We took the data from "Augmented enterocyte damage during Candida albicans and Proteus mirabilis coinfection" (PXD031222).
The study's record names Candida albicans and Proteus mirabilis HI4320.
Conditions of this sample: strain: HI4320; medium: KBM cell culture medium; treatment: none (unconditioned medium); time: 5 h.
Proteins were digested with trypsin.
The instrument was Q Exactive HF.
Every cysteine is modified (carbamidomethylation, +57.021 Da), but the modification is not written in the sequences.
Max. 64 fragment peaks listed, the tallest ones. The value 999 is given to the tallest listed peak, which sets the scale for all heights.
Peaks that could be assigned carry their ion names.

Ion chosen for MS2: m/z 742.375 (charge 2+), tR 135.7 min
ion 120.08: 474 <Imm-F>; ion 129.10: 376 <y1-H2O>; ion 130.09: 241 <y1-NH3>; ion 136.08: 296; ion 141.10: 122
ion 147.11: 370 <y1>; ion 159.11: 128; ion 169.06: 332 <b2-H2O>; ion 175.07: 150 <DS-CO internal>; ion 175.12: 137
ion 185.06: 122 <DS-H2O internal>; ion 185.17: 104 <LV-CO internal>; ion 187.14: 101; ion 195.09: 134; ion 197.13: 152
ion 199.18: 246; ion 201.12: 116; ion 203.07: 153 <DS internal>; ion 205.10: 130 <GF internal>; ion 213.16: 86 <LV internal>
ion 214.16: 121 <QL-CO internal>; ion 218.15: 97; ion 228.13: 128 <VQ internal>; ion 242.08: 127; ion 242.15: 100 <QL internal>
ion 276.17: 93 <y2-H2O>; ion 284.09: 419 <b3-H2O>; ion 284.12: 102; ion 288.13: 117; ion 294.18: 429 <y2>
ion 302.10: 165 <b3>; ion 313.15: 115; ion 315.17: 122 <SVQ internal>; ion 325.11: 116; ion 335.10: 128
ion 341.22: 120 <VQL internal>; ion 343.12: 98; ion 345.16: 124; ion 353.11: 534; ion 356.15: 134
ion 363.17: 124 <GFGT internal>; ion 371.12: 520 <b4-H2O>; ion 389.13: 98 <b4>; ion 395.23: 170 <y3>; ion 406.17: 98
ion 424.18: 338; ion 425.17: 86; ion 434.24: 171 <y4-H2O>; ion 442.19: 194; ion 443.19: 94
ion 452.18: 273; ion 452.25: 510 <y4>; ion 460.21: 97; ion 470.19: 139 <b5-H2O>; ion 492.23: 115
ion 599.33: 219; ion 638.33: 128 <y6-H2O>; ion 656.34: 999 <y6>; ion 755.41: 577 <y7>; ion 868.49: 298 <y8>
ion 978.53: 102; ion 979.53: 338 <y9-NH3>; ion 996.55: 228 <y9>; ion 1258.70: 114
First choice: EGDSVQLVGFGTFK
Confidence in the match: 0.99
Calculated monoisotopic mass: 1482.7355 Da
Matched intensity: 64%
Bonds covered: 10 of 13
Neutral mass: 1482.735 Da
Residues the ladder does not order: E1-D3, G9-F10